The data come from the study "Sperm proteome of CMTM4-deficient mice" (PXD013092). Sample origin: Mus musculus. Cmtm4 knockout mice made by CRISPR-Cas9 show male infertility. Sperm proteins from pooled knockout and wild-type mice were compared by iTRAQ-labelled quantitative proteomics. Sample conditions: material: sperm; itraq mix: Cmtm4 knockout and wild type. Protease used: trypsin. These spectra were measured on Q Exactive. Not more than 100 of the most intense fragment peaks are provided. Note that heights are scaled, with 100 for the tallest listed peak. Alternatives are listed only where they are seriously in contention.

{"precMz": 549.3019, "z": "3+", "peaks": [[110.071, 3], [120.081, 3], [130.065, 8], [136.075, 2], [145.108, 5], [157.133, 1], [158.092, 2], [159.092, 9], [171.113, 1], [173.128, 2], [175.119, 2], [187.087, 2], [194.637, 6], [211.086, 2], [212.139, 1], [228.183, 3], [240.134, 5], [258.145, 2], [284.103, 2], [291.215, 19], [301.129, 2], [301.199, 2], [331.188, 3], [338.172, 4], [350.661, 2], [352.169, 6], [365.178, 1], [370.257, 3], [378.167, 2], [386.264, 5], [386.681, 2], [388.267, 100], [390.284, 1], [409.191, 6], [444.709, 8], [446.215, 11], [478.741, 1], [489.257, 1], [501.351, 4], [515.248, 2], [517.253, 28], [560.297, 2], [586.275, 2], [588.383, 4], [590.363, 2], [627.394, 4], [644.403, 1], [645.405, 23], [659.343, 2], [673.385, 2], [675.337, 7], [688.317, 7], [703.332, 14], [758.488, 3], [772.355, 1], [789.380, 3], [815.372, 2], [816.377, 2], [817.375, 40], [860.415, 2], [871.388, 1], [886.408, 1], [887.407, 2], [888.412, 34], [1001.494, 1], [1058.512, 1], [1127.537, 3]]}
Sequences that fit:
1) (itraq4)-WDAWNALGSLPK(itraq4), probability 99%
Modifications: an iTRAQ 4-plex tag on the N-terminus and an iTRAQ 4-plex tag on K12
Mass error: -1.8 ppm
Cleavages seen: 11 of 11
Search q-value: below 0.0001
Protein match: Enoyl-CoA delta isomerase 2 (Eci2, Q9WUR2)
Residues: 91-102
Precursor neutral mass: 1644.884 Da
Labelled peaks:
291.215: y1 +K(itraq4)
388.267: y2 +P
194.637: y2^2
501.351: y3 +L
588.383: y4 +S
645.405: y5 +G
758.488: y6 +L
331.188: b1 +(itraq4)-W
446.215: b2 +D
517.253: b3 +A
703.332: b4 +W
817.375: b5 +N
888.412: b6 +A
1001.494: b7 +L
1058.512: b8 +G
370.257: y2-H2O
627.394: y5-H2O
871.388: b6-NH3
1127.537: b9-H2O
489.257: a3
675.337: a4
789.380: a5
860.415: a6
171.113: internal LG
240.134: internal LGS-H2O
258.145: internal LGS
301.129: internal WN
159.092: Imm-W
145.108: tag ion